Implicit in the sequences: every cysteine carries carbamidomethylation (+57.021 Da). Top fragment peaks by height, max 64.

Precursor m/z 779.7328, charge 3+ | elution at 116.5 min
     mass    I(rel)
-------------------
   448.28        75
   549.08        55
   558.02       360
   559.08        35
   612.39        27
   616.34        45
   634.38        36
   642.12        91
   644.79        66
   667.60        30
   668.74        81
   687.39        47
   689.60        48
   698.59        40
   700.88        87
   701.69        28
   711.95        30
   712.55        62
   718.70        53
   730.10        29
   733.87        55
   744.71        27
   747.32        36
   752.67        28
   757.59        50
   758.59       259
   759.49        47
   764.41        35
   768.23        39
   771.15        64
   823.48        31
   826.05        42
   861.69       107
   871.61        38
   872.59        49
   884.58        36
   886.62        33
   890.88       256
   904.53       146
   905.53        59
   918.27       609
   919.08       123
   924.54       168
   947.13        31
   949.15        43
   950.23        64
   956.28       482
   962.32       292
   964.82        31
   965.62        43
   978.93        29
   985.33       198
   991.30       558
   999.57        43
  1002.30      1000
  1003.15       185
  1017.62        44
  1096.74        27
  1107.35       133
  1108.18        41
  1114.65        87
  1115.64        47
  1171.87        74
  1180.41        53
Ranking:
#1 LASHWDLPM[Oxidation]LSAGALAAGFQHK (99%)
Chemical formula: C106H161N29O29S | Mass error: +1.3 ppm | Bond coverage: 6 of 21 | Protein match: Atrial natriuretic peptide receptor 3 (NPR3, P17342) | Species: Homo sapiens | Measured neutral mass: 2336.177 Da
Fragment assignments: 616.34 y5, 634.38 b11^2, 687.39 y6, 733.87 b14^2, 823.48 b7, 826.05 b16^2, 861.69 b17^2, 871.61 y8, 924.54 y9-H2O, 999.57 y10

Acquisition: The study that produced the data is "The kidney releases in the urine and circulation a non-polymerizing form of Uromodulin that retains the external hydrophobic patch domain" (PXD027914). Organism(s): Homo sapiens. Recorded for this sample: method: Orbitrap Fusion Lumos, trypsin digest, CID. The protein sample was treated with trypsin for digestion. Ions fragmented via CID. Expect fragment mass errors of up to 0.5 m/z.